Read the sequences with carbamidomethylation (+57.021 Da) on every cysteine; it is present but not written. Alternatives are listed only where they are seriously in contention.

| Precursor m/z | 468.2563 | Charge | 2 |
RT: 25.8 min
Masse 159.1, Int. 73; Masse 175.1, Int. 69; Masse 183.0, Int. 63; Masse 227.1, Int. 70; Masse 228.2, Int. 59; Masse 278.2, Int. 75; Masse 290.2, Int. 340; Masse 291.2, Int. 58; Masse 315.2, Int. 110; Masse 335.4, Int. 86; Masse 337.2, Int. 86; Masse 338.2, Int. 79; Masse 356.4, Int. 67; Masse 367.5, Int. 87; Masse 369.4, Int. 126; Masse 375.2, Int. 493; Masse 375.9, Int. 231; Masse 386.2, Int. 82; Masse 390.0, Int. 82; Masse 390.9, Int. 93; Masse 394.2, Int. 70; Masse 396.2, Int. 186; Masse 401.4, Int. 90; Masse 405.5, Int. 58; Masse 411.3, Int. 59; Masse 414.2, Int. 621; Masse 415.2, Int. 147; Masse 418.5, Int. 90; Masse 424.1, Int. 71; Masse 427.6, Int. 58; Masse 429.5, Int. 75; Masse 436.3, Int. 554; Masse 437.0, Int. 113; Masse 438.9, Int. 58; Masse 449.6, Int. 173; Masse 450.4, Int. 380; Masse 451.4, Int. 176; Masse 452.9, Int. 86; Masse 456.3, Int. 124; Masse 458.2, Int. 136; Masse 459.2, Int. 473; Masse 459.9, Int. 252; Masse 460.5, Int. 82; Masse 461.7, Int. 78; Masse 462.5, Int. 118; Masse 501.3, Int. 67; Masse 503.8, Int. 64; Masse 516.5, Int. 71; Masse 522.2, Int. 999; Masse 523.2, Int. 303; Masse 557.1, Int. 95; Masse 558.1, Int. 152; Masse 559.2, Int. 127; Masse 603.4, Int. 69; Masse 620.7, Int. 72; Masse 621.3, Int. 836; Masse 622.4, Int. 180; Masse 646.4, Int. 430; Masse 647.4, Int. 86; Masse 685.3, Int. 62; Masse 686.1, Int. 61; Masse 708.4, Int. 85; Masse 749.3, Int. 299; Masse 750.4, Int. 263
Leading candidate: SVKVPM[+15.9949]MK - 75%; or SVKVPMM[+15.9949]K - 20%
The doubt is over which residue is modified.
Explained peaks under the best match: a2 (159.1), y2 (278.2), b3 (315.2), y6++ (375.2), b4-H2O (396.2), b4 (414.2), b4 iso1 (415.2), parent-H2O++ (459.2), y4 (522.2), y4 iso1 (523.2), y5 (621.3), y5 iso1 (622.4), y6 (749.3)

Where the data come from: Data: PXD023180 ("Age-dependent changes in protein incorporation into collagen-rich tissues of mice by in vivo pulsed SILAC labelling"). The sample is from Mus musculus. Sample conditions: treatment: pulsed SILAC heavy lysine diet. Enzyme used for proteolysis: trypsin. Precursors were fragmented using CID. Low-resolution MS/MS; allow 0.5 m/z on fragment masses.